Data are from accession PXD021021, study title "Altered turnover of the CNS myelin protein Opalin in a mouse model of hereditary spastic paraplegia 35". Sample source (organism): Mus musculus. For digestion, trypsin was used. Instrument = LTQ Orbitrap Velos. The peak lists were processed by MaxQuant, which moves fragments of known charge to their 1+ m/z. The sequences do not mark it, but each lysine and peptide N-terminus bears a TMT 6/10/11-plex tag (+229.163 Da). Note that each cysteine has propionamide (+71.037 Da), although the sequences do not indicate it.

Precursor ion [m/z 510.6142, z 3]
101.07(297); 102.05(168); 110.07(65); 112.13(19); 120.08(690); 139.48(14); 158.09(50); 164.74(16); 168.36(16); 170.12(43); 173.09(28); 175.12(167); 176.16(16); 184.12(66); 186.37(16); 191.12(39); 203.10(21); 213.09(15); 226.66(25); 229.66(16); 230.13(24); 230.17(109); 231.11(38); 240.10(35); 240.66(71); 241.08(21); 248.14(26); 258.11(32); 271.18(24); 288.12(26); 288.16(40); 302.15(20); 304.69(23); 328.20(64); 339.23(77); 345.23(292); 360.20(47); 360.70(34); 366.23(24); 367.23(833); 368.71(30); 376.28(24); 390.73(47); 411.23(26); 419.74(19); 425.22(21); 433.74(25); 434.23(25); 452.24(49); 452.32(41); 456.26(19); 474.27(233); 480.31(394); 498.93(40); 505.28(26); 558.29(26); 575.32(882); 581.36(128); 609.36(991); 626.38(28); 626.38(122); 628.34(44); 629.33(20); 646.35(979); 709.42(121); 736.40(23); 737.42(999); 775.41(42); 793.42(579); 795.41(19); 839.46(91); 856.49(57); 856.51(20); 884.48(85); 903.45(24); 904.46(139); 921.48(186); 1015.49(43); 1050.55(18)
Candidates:
- HLEQFATEGLR (prob. 99%)
Chemical formula: C65[13C]4H109N18[15N]O20
Calculated monoisotopic mass: 1528.8201 Da
Intensity explained: 90%
Cleavages seen: 9 of 10
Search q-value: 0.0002
From protein: Phospholipid-transporting ATPase IA (Atp8a1, P70704)
Species: Mus musculus
Precursor neutral mass: 1528.821 Da
Stretches of unproven order: G9-L10
Peak labels:
imm(Q) 101.07
imm(E) 102.05
imm(H) 110.07
imm(F) 120.08
y1-17 158.09
int(AT) 173.09
y1 175.12
b1^2 184.12
tag ion 230.17
int(EQ-18) 240.10
b2^2 240.66
int(EQ) 258.11
y2-17 271.18
int(TEG) 288.12
y5^2 288.16
y3-17 328.20
a1 339.23
y3 345.23
b4-18^2 360.20
b4-17^2 360.70
b1 367.23
b5-18^2 433.74
b5-17^2 434.23
y8-18^2 452.24
a2 452.32
y4-18 456.26
y4 474.27
b2 480.31
y5-17 558.29
y5 575.32
a3 581.36
b3 609.36
y6-18 628.34
y6-17 629.33
y6 646.35
a4 709.42
b4 737.42
y7-18 775.41
y7 793.42
a5 856.49
b5 884.48
y8-17 904.46
y8 921.48